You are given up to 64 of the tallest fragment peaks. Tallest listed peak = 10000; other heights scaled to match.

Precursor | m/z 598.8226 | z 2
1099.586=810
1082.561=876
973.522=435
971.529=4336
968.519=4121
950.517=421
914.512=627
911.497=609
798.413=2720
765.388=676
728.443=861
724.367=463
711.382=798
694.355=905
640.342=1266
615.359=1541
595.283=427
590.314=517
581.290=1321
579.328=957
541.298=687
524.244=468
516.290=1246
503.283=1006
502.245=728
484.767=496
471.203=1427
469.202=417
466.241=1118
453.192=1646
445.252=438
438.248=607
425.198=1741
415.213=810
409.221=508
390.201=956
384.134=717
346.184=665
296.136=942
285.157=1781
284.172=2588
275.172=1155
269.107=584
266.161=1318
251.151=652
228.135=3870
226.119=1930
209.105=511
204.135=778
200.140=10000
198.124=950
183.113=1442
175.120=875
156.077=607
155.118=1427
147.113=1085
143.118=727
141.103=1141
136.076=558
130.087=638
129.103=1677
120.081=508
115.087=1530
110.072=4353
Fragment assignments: 175.120 y1; 198.124 a2; 226.119 b2; 346.184 y4; 445.252 y5; 469.202 b5; 516.290 y6; 541.298 y12-H2O++; 590.314 p-NH3++; 615.359 y7; 728.443 y8; 914.512 y10; 971.529 y11; 1082.561 y12-NH3; 1099.586 y12
Plausible peptides:
1. PQGGEIVAVGGGR (prob. 99%)
Molecular formula: C50H85N17O17
Precursor error: -0.2 ppm
Intensity explained: 20%
Cleavages seen: 9 of 12
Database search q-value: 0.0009
Observed mass: 1195.631 Da

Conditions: Sampled organism(s): Triticum aestivum. The sample: material: protoplasts; genotype: transient expression of TaSGT1-GFP; treatment: bait TaSGT1-GFP; time: 16 h after transfection; extract: immunoprecipitation eluate. The proteins had been digested by trypsin. Tandem mass spectra were obtained by HCD.